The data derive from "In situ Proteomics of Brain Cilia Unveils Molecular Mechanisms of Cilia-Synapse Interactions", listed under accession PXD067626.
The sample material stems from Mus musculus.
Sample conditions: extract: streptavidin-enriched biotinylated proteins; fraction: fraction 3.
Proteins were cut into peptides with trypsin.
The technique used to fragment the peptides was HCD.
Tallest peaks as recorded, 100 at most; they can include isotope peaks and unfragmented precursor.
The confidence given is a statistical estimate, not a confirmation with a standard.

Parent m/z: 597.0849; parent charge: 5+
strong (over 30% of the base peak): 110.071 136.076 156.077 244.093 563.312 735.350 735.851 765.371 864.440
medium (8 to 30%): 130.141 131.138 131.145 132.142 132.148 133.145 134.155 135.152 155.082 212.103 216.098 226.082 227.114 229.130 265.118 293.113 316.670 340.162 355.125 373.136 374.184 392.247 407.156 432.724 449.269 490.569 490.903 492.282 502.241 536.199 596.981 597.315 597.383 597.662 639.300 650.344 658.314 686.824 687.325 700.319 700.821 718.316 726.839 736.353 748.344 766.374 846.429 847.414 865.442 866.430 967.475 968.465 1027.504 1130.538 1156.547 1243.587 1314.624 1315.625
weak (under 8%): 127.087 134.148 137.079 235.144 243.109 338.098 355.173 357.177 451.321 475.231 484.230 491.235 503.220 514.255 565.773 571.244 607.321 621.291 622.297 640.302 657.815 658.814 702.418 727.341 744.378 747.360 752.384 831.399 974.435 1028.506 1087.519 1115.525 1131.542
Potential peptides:
- (+304.21)-SGNSDVYENEIPGGQYTNLHFQAH (secure)
Modified residues: a TMTpro tag on the N-terminus | Chemical formula: C124[13C]7H190N34[15N]2O44 | Calculated monoisotopic mass: 2980.3912 Da | Precursor error: -1.0 ppm | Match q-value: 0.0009 | Observed mass: 2980.388 Da | Peptide ends: one end was not made by the enzyme | Order not shown by the fragments: N9-I11, G14-Q15
Peak labels: 110.071 H immonium | 127.087 internal-PG-CO | 130.141 tag reporter | 131.138 tag reporter | 131.145 tag reporter | 132.142 tag reporter | 132.148 tag reporter | 133.145 tag reporter | 134.148 tag reporter | 134.155 tag reporter | 135.152 tag reporter | 136.076 Y immonium | 137.079 Y immonium isotope | 155.082 internal-PG | 156.077 y1 | 212.103 internal-PGG | 216.098 internal-TN | 226.082 internal-EN-H2O | 227.114 y2 | 243.109 y4-NH3++ | 244.093 internal-EN | 265.118 internal-YT | 293.113 internal-YE | 340.162 internal-PGGQ | 355.125 internal-ENE-H2O | 355.173 y3 | 357.177 internal-NEI | 373.136 internal-ENE | 392.247 b1 | 407.156 internal-YEN | 449.269 b2 | 475.231 y8-H2O++ | 484.230 y4-H2O | 490.569 y13+++ | 490.903 y13+++ isotope | 491.235 y13+++ 2nd isotope | 502.241 y4 | 536.199 internal-YENE | 563.312 b3 | 565.773 y9++ | 621.291 y10-NH3++ | 639.300 y5 | 640.302 y5 isotope | 650.344 b4 | 658.314 y11++ | 658.814 y11++ isotope | 686.824 y12++ | 687.325 y12++ isotope | 726.839 y13-NH3++ | 727.341 y13-NH3++ isotope | 735.350 y13++ | 735.851 y13++ isotope | 736.353 y13++ 2nd isotope | 747.360 b5-H2O | 748.344 b5-NH3 | 752.384 y6 | 765.371 b5 | 766.374 b5 isotope | 846.429 b6-H2O | 847.414 b6-NH3 | 864.440 b6 | 865.442 b6 isotope | 866.430 y7 | 967.475 y8 | 1027.504 b7 | 1028.506 b7 isotope | 1130.538 y9 | 1131.542 y9 isotope | 1156.547 b8 | 1315.625 y11